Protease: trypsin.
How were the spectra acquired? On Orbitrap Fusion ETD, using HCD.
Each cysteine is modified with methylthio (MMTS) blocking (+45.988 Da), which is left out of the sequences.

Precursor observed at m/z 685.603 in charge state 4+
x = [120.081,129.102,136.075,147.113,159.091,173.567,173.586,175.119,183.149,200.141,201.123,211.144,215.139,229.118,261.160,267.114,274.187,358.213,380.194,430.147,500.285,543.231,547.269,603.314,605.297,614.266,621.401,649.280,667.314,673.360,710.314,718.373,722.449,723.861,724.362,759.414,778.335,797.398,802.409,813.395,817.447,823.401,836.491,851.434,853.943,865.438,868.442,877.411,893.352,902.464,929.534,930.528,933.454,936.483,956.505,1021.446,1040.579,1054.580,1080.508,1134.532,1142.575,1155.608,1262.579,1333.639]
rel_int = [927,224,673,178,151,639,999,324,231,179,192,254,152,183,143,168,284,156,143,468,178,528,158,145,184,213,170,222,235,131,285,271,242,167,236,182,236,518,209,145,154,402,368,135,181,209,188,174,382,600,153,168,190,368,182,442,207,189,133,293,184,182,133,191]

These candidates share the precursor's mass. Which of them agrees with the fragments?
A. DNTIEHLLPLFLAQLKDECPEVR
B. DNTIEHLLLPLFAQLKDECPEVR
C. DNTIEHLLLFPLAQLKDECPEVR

Answer: A
b and y ions matched in the spectrum: 18 for A, 16 for B and 16 for C.

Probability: 0.99
Explained peaks:
* 120.081 = F immonium
* 175.119 = y(1)
* 274.187 = y(2)
* 358.213 = internal PLF
* 380.194 = internal IEH
* 500.285 = y(4)
* 649.280 = y(5)
* 667.314 = y(11)^2
* 710.314 = b(6)
* 723.861 = y(12)^2
* 724.362 = y(12)^2+i
* 778.335 = y(6)
* 797.398 = y(13)^2
* 823.401 = b(7)
* 853.943 = y(14)^2
* 893.352 = y(7)
* 902.464 = y(15)^2
* 936.483 = b(8)
* 1021.446 = y(8)
* 1134.532 = y(9)
* 1262.579 = y(10)
* 1333.639 = y(11)
Apparently also in the isolation window: AGEYSVMYDGFNTFTILK [z=3] - y(1) 147.113, y(5) 621.401, y(6) 722.449, y(7) 836.491, y(9) 1040.579, y(10) 1155.608